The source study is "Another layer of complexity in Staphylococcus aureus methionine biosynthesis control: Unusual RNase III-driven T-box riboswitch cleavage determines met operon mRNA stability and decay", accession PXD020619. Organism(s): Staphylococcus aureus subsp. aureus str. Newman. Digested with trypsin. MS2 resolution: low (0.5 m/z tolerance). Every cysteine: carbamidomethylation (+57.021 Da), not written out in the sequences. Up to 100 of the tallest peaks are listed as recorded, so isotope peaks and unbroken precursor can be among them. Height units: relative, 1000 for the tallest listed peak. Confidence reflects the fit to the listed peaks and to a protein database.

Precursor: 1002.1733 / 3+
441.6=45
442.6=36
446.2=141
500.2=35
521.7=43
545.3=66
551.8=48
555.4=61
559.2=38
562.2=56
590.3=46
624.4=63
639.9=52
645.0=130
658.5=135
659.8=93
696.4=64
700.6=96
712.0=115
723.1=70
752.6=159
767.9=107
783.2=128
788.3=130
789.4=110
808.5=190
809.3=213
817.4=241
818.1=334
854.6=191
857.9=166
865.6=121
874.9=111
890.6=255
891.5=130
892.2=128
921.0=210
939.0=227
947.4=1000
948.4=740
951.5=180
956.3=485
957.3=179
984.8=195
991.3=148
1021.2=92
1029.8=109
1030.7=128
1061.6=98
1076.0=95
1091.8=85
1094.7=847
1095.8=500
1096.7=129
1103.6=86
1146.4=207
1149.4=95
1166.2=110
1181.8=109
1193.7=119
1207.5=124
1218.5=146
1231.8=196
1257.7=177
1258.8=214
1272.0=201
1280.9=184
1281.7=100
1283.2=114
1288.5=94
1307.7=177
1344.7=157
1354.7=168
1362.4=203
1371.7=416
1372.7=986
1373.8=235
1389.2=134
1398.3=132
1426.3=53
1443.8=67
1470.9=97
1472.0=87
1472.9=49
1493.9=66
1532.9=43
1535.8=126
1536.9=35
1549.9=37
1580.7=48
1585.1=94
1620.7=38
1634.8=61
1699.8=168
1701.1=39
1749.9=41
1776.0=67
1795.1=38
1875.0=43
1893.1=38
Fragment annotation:
| m/z | ion |
|---|---|
| 446.2 | y4 |
| 545.3 | y5 |
| 624.4 | b6 |
| 658.5 | y6 |
| 767.9 | b14²⁺ |
| 789.4 | y7 |
| 808.5 | b15-H2O²⁺ |
| 817.4 | b15²⁺ |
| 865.6 | b16-H2O²⁺ |
| 874.9 | b16²⁺ |
| 890.6 | y8 |
| 891.5 | y8 13C |
| 947.4 | y9 |
| 948.4 | y9 13C |
| 951.5 | b9 |
| 956.3 | b17²⁺ |
| 1029.8 | b18²⁺ |
| 1091.8 | y19²⁺ |
| 1094.7 | y10 |
| 1095.8 | y10 13C |
| 1193.7 | b11 |
| 1257.7 | y11 |
| 1371.7 | y12 |
| 1470.9 | y13 |
| 1472.0 | y13 13C |
Proposed sequence: GK(+8.01)ATEEQAQELLNNVNYFGTMLVYAGK(+8.01) [0.99]
Calculated monoisotopic mass: 3003.4983 Da; Backbone bonds with an ion: 14 of 26; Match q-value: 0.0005; Organism: Staphylococcus aureus